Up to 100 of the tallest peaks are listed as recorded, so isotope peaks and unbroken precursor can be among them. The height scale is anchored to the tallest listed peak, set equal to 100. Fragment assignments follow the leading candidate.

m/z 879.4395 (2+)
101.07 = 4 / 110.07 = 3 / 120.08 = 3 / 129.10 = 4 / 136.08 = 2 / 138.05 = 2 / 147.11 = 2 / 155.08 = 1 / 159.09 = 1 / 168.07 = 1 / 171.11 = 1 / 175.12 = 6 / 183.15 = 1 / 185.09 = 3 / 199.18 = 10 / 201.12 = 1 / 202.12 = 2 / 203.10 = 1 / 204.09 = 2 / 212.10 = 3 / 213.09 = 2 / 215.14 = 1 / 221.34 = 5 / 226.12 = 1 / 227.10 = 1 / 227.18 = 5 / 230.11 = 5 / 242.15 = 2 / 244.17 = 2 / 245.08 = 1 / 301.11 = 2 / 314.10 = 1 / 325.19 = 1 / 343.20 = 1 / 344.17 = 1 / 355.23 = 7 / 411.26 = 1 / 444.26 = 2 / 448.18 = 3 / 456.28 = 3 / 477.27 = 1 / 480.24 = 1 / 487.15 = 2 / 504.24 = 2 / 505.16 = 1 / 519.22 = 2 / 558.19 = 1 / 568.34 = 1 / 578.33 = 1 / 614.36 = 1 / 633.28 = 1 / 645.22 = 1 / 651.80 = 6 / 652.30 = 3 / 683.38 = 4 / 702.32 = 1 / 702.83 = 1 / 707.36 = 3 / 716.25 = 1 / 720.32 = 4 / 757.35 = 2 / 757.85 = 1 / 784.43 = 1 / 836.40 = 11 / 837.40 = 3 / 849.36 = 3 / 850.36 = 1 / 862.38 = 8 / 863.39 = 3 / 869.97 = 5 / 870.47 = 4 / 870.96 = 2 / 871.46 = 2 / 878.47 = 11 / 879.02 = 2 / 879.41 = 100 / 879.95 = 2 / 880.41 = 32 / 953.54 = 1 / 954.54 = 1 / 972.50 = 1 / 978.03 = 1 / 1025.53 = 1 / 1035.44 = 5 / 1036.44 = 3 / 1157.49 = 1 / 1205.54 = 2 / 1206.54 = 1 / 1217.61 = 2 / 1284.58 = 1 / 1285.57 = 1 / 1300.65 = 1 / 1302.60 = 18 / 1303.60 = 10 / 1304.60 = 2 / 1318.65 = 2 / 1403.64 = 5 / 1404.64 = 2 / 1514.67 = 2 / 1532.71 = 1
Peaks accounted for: [(1302.60, "y11"), (1303.60, "y11 13C"), (199.18, "a2"), (355.23, "b3"), (651.80, "y11++"), (1403.64, "y12"), (227.18, "b2"), (1035.44, "y8"), (101.07, "Imm-Q"), (129.10, "y1-H2O"), (720.32, "y6"), (849.36, "y7"), (652.30, "y11++ 13C"), (456.28, "b4"), (1036.44, "y8 13C"), (1205.54, "y10"), (1304.60, "y11 13C2"), (1404.64, "y12 13C"), (147.11, "y1"), (504.24, "y4"), (1514.67, "y13-NH3"), (757.35, "y13-H2O++"), (159.09, "Imm-W"), (702.32, "y12++"), (343.20, "IQT internal"), (325.19, "IQT-H2O internal"), (850.36, "y7 13C"), (1285.57, "y11-NH3"), (1284.58, "y11-H2O"), (633.28, "y5"), (1206.54, "y10 13C"), (702.83, "y12++ 13C")]
Sequence: IIQTPGLWESENQN[+0.9840]K 95%
Chemical formula: C77H120N20O27
Calculated mass: 1756.8632 Da
Precursor error: +0.7 ppm
Cleavages seen: 10 of 14
Protein match: Ras-related protein Rab-18 (RAB18, Q9NP72)
Position in protein: 169-183
Protein's organism: Homo sapiens
Observed mass: 1756.864 Da

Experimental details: Sample from Homo sapiens. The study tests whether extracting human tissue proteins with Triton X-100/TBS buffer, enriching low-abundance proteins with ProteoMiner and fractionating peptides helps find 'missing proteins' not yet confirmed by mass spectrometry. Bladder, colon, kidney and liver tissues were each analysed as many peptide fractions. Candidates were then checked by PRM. Conditions of this sample: material: kidney tissue; method: LC-MS/MS, Q Exactive HF. Digestion protease: trypsin. How were the ions fragmented? By HCD.